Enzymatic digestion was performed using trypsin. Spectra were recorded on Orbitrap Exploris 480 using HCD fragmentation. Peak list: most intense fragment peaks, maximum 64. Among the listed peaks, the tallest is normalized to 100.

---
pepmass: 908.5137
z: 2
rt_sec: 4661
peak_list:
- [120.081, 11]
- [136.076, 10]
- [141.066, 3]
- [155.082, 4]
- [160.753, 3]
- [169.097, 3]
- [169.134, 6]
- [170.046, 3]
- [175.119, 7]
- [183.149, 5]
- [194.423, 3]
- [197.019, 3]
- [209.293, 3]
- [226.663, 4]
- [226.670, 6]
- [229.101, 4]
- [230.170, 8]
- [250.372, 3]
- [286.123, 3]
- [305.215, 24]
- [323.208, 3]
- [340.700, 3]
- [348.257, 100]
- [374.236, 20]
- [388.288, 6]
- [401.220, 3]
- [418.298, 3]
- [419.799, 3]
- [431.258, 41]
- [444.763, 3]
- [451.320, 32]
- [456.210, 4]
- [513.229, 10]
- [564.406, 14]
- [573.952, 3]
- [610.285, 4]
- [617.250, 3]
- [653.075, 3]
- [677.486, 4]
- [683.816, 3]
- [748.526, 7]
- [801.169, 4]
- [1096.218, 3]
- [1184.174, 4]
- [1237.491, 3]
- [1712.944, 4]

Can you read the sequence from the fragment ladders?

The precursor m/z of 908.5137 at charge 2+ translates to a neutral mass of 1815.013 Da.

y ladder, starting at 19.018 for water plus a proton, read from the C-terminus:
y1 451.320: +432.302 = K(+304.21)
y2 564.406: +113.086 = L/I
y3 677.486: +113.080 = L/I
y4 748.526: +71.040 = A
Beyond the last y ion, up to the whole peptide (MH+): 1067.49 = an unassigned stretch

b ladder, read from the N-terminal end, beginning with a proton (1.007):
b1 456.210: +455.203 = C(+47.98) with the terminal +304.21
b2 513.229: +57.019 = G
b3 610.285: +97.056 = P

b 610.285 plus y 748.526 differs from the neutral mass plus two protons by 458.22 = an unassigned stretch

Partial sequence: [+304.2071]-C[+47.9847]GP<gap 458.22>ALLK[+304.2071]. I and L are not distinguished.

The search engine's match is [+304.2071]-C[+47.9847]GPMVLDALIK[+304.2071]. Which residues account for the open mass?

Gap 458.22 -> MVLD (458.220)
The peptide's calculated mass is 1815.013 Da.

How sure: probable
Peak identities:
ion	m/z
tag ion	305.22
y1	451.32
b1	456.21
b2	513.23
y2	564.41
b3	610.29
y3	677.49
y4	748.53